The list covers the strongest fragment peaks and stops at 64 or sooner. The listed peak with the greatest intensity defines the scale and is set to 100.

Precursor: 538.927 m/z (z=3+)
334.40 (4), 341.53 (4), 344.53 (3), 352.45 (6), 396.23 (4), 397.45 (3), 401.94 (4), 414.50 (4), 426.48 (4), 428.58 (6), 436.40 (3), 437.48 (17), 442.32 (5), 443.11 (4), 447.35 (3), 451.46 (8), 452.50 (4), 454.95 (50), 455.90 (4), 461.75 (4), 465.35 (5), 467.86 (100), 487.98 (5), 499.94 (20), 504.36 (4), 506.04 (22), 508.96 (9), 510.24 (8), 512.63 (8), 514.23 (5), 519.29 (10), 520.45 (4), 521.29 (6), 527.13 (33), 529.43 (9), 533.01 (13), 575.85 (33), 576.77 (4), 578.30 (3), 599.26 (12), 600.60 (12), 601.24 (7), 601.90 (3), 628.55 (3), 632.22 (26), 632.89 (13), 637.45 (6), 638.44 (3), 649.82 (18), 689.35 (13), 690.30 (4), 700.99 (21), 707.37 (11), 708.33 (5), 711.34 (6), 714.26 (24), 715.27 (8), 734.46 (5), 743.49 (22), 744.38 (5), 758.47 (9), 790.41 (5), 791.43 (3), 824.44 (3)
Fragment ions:
467.86 → y11^3
454.95 → y7^2
575.85 → y9^2
632.22 → y10^2
714.26 → y5
506.04 → y12^3
700.99 → y11^2
499.94 → b9-H2O^2 or y12-H2O^3
533.01 → precursor-H2O^3
689.35 → b6-H2O
599.26 → y4
707.37 → b6
519.29 → y8^2
508.96 → b9^2
758.47 → y12^2
451.46 → b8^2
715.27 → y5 13C
465.35 → b4
708.33 → b6 13C
690.30 → b6-H2O 13C
578.30 → b5
Sequence: VDHLIEGHDYNFR (confidence 99%)
Molecular formula: C72H103N21O22
Calculated mass: 1613.7587 Da
Intensity explained: 59%
Bonds covered: 8 of 12
Protein's organism: Bemisia tabaci

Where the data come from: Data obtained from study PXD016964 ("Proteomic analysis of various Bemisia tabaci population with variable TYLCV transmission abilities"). The biological source of the sample is Bemisia tabaci. Recorded for this sample: material: whole adult insects; medium: cotton seedlings. The digesting enzyme was trypsin. The instrument used was LTQ Orbitrap Velos. Fragments were measured at unit resolution, so match them within 0.5 m/z.